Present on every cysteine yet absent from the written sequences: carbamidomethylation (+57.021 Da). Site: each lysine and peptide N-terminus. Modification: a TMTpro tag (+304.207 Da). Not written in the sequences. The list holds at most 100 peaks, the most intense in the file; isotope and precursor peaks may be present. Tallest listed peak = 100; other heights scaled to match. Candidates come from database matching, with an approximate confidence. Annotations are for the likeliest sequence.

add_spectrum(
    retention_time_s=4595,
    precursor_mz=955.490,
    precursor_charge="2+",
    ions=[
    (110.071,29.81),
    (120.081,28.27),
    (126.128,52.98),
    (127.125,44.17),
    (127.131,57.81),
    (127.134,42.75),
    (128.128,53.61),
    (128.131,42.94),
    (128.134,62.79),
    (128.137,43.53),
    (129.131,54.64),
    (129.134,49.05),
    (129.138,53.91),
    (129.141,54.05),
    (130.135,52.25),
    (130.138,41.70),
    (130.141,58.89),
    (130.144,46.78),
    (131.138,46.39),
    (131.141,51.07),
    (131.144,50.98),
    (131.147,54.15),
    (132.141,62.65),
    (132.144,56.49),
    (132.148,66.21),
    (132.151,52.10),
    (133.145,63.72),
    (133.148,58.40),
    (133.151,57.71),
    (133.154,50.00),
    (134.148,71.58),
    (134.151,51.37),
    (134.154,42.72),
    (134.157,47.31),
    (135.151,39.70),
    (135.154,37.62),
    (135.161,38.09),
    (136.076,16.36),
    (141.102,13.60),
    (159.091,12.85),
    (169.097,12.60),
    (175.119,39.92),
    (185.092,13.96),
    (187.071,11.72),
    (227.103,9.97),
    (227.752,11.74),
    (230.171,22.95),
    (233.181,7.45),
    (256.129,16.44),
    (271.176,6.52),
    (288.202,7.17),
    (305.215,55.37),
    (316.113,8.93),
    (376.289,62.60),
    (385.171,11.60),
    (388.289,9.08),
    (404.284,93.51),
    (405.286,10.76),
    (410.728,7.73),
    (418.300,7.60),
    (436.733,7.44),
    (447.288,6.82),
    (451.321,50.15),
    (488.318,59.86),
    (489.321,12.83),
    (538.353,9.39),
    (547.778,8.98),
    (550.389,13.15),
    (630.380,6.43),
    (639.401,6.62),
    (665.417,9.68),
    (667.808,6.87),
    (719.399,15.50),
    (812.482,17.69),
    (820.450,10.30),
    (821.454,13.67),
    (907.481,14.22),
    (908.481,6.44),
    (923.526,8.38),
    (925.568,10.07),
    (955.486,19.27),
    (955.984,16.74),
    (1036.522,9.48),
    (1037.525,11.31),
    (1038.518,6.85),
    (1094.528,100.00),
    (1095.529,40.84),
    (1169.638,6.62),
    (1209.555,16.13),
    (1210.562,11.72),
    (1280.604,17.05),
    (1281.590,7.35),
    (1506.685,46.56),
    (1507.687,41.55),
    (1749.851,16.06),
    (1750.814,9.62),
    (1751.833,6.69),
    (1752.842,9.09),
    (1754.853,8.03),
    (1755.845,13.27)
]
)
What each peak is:
175.119	y1 +R
288.202	y2 +I
488.318	y4 +TV
1094.528	y9
547.778	y9++
1209.555	y10 +N(+0.98)
1280.604	y11 +A
1506.685	y13 +PE
404.284	b1 +V
630.380	b3 +PE
271.176	y2-NH3
376.289	a1
955.486	precursor++
187.071	internal-AN(+0.98)
227.103	internal-PE
316.113	internal-EAN(+0.98)
159.091	imm(W)
305.215	whole tag
126.128	tag reporter
127.125	tag reporter
127.131	tag reporter
127.134	tag reporter
128.128	tag reporter
128.131	tag reporter
128.134	tag reporter
128.137	tag reporter
129.131	tag reporter
129.134	tag reporter
129.138	tag reporter
129.141	tag reporter
130.135	tag reporter
130.138	tag reporter
130.141	tag reporter
130.144	tag reporter
131.138	tag reporter
131.141	tag reporter
131.144	tag reporter
131.147	tag reporter
132.141	tag reporter
132.144	tag reporter
132.148	tag reporter
132.151	tag reporter
133.145	tag reporter
133.148	tag reporter
133.151	tag reporter
133.154	tag reporter
134.148	tag reporter
134.151	tag reporter
134.154	tag reporter
134.157	tag reporter
135.151	tag reporter
135.154	tag reporter
135.161	tag reporter
405.286	b1 M+1
489.321	y4 M+1
955.984	precursor++ M+1
1095.529	y9 M+1
1210.562	y10 M+1
1507.687	y13 M+1
Call: VPEAN(+0.98)SSWMDTVIR
Assignment confidence: near certain
Mods: deamidation on N5
Source protein: Dihydrolipoyllysine-residue acetyltransferase component of pyruvate dehydrogenase complex, mitochondrial (DLAT, P10515)
Position in protein: 491-504
Species: Homo sapiens
Measured neutral mass: 1908.965 Da

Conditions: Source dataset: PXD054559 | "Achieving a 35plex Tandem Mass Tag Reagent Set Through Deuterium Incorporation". Sample organism: Homo sapiens. The study extends TMTpro isobaric tagging to a 35-plex set by adding deuterium-containing reporter variants, normalising non-deuterated and deuterated channels as separate sub-plexes joined by a bridge channel. The approach was applied to compare protein expression between human cell lines and to a cysteine chemoproteomics experiment for compounds binding Pin1 cysteine-113. Recorded for this sample: material: cells. Protease used: trypsin. MS/MS fragmentation: HCD.